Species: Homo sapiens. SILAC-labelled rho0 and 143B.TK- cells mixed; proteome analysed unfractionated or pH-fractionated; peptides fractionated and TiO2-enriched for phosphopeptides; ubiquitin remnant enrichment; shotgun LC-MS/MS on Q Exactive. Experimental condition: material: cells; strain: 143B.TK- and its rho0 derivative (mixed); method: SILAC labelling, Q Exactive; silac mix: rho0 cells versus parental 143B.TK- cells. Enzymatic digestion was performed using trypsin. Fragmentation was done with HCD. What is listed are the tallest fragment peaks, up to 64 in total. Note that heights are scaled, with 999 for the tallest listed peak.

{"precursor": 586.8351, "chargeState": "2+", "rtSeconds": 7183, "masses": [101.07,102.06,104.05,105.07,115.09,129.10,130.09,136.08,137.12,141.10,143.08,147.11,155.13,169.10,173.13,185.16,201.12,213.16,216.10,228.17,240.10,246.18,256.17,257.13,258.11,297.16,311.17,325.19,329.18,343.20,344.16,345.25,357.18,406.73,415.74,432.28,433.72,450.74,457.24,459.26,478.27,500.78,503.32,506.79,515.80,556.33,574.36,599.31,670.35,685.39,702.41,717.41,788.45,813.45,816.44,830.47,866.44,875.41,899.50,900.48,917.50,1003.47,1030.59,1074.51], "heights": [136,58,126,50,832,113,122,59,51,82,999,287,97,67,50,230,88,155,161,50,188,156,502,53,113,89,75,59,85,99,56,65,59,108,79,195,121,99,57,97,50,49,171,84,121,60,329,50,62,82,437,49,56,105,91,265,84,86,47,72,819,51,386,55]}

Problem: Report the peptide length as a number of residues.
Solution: The peptide has 11 residues.

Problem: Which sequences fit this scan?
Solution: [Carbamyl]-VLSQQAASVVK
Reliability: 99%
Other contenders: none found

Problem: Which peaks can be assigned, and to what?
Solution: 101.07: Q immonium, 115.09: a1, 129.10: y1-H2O, 130.09: y1-NH3, 143.08: b1, 147.11: y1, 173.13: LS-CO internal, 201.12: LS internal, 216.10: SQ internal, 228.17: a2, 246.18: y2, 256.17: b2, 257.13: QQ internal, 311.17: LSQ-H2O internal, 325.19: b3-H2O, 329.18: LSQ internal, 343.20: b3, 344.16: SQQ internal, 345.25: y3, 406.73: y8-H2O++, 415.74: y8++, 432.28: y4, 450.74: y9-NH3++, 457.24: LSQQ internal, 459.26: y9++, 503.32: y5, 506.79: y10-H2O++, 515.80: y10++, 574.36: y6, 599.31: b5, 670.35: b6, 685.39: y7-NH3, 702.41: y7, 813.45: y8-NH3, 830.47: y8, 899.50: y9-H2O, 900.48: y9-NH3, 917.50: y9, 1030.59: y10

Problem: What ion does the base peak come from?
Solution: The m/z 143.08 peak is b1, meaning the first residue (V), charge 1+.